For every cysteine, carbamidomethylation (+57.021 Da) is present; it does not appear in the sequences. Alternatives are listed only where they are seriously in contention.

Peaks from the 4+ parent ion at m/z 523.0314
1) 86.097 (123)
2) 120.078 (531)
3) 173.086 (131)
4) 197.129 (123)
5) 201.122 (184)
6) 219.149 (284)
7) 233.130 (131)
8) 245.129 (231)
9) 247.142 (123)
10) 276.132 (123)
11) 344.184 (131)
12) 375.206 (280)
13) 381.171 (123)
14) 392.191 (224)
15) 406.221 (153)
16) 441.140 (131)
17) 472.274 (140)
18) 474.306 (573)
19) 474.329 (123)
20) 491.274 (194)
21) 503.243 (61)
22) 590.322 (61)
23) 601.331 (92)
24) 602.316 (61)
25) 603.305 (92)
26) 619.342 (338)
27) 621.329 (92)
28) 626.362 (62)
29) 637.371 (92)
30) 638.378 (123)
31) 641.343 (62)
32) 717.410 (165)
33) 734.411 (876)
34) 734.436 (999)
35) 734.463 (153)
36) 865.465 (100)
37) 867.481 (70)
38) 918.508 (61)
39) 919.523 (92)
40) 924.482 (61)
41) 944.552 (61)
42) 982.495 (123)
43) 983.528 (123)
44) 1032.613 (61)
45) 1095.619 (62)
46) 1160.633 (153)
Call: VFQPFFVELTM[Oxidation]PYSVIR (0.99)
Modifications: oxidation on M11 | Elemental formula: C101H149N21O25S | Theoretical neutral mass: 2088.0754 Da | Explained intensity: 58% | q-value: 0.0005 | Protein's organism: Bos taurus | Precursor neutral mass: 2088.096 Da | Order not fixed by the main ion series: V1-F2, F6-V7, T10-M11, S14-R17
Peaks accounted for: 734.411: y6, 474.306: y4, 120.078: F immonium, 619.342: b5, 219.149: a2, 375.206: b3, 245.129: int(PF), 491.274: int(PFFV), 717.410: y6-NH3, 1160.633: y10-CH4SO, 472.274: b4, 344.184: int(ELT), 86.097: L/I immonium, 247.142: b2, 276.132: int(FQ), 982.495: y8, 865.465: b7, 601.331: b5-H2O, 637.371: y5, 1095.619: y9, 602.316: b5-NH3, 918.508: y8-CH4SO

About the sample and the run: In terms of species, the sample is from Homo sapiens. Peptides were identified with three search engines combined by a search-engine-independent score at 1% false discovery rate. Runs appear to be repeated analyses of one cell line without experimental groups. Sample details: strain: TIG-120; material: dermal fibroblast cells. Proteins were subjected to digestion with trypsin. Instrument of acquisition: TripleTOF 5600.